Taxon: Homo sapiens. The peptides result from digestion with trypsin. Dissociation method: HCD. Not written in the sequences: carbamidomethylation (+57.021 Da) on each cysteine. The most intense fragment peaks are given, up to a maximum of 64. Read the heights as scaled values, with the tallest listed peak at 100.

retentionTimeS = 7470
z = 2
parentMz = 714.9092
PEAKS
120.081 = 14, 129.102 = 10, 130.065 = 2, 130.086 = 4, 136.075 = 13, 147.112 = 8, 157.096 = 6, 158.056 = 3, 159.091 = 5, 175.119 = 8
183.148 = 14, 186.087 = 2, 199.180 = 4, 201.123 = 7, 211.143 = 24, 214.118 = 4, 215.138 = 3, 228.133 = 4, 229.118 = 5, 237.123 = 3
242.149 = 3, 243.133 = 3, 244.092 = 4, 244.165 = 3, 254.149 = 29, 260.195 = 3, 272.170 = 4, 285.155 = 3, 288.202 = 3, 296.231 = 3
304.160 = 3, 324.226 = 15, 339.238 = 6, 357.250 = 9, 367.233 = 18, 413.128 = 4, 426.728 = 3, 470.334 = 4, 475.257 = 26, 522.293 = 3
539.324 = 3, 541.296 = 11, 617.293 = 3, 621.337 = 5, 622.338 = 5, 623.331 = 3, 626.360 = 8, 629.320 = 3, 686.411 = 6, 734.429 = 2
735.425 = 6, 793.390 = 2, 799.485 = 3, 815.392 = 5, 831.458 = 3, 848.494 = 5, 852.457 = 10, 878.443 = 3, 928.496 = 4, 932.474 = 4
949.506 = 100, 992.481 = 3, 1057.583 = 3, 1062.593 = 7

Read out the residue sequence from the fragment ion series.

A precursor at m/z 714.9092 with charge 2+ means a neutral mass of 1427.804 Da.

Beginning at water plus a proton (19.018), read the y ions from the C-terminus:
y1 175.119: +156.101 = R
y2 288.202: +113.083 = L/I
y? 539.324: +251.122 = an unresolved gap
y? 626.360: +87.036 = S
y? 852.457: +226.097 = a gap, perhaps E + P
y? 949.506: +97.049 = P
y? 1062.593: +113.087 = L/I
Last y ion to whole peptide (MH+): 366.22 = an unresolved gap

b series (read from the N-terminus; start 1.007, a proton):
b? 157.096: +156.089 = a gap, perhaps R, or G + V
b? 254.149: +97.053 = P
b? 367.233: +113.084 = L/I

These singly charged ions give only part of the sequence: <gap 156.089>PLLP<gap 226.097>S<gap 251.122>LR. L = Leu or Ile.

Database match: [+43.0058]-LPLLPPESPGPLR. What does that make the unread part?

156.089 = [+43.0058]-L (calculated 156.090)
226.097 = PE (calculated 226.095)
251.122 = PGP (calculated 251.127)
The peptide's calculated mass is 1427.814 Da.

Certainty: almost certain, 99%
Fragment annotation: 129.102: a1+, 157.096: b1+, 175.119: y1+, 183.148: internal PL-CO, 211.143: internal PL, 254.149: b2+, 288.202: y2+, 324.226: internal PLL, 339.238: a3+, 367.233: b3+, 426.728: y8++, 475.257: y9++, 539.324: y5+, 626.360: y6+, 852.457: y8+, 932.474: y9-NH3+, 949.506: y9+, 1062.593: y10+